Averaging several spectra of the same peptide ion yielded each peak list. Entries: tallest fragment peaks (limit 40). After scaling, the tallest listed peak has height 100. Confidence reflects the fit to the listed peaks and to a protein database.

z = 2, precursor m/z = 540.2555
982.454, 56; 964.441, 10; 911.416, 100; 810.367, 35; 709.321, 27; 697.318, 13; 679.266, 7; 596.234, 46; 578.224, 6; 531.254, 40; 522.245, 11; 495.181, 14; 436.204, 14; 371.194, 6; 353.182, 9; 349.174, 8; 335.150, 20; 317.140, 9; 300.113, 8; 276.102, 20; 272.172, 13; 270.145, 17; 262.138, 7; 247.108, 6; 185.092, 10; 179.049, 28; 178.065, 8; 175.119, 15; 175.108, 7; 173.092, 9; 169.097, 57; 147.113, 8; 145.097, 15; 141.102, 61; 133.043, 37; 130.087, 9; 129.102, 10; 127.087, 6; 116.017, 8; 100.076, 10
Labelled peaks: y1 +K 147.113 | y2 +D 262.138 | y3 +S 349.174 | y4 +S 436.204 | y5 +C[+57.0215] 596.234 | y6 +I 709.321 | y7 +T 810.367 | y8 +T 911.416 | y9 +A 982.454 | b2 +PA 169.097 | b3 +T 270.145 | b4 +T 371.194 | y1-H2O 129.102 | y1-NH3 130.087 | y5-H2O 578.224 | y9-H2O 964.441 | b4-H2O 353.182 | a2 141.102 | prec-H2O++ 531.254 | int(AT-CO) 145.097 | int(AT) 173.092 | imm. C(cam) 133.043
Best candidate: PATTIC[+57.0215]SSDK
How sure: very strong
Also possible: n/a
Chemical formula: C43H74N12O18S; Calculated monoisotopic mass: 1078.4965 Da; Intensity explained: 73%; Backbone bonds with an ion: 9 of 9; Residues whose order the peaks leave open: none

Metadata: Sample origin: Homo sapiens. MS2 fragmentation method: HCD.